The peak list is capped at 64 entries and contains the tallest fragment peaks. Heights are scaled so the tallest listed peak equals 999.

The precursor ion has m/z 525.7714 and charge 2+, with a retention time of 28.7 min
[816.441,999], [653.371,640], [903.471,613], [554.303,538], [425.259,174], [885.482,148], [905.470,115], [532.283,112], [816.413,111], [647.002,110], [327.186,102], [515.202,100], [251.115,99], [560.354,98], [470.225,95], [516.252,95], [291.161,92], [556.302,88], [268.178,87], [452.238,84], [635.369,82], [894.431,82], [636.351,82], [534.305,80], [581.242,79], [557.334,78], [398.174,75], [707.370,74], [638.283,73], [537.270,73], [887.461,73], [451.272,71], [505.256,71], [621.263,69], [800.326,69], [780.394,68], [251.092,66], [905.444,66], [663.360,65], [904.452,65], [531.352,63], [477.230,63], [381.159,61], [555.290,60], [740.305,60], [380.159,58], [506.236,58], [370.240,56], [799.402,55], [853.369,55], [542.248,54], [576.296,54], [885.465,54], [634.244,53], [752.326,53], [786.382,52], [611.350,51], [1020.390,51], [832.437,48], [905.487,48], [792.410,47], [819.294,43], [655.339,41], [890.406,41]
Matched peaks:
816.441 → y6
653.371 → y5
903.471 → y7
554.303 → y4
425.259 → y3
327.186 → y5 2+
452.238 → y7 2+
635.369 → y5-H2O
636.351 → y5-NH3
398.174 → b3
537.270 → y4-NH3
380.159 → b3-H2O
799.402 → y6-NH3
885.465 → y7-H2O
Hits:
#1 FSYVELHR - 98%
Mods: none; Theoretical neutral mass: 1049.5294 Da; Precursor error: -1.1 ppm; Matched intensity: 50%; Taxon: Homo sapiens; Neutral mass: 1049.528 Da

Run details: Biological source: Homo sapiens. Conditions of this sample: material: esophagogastric junction tissue. Protease for the digest: trypsin. Mass spectrometer used: autoflex.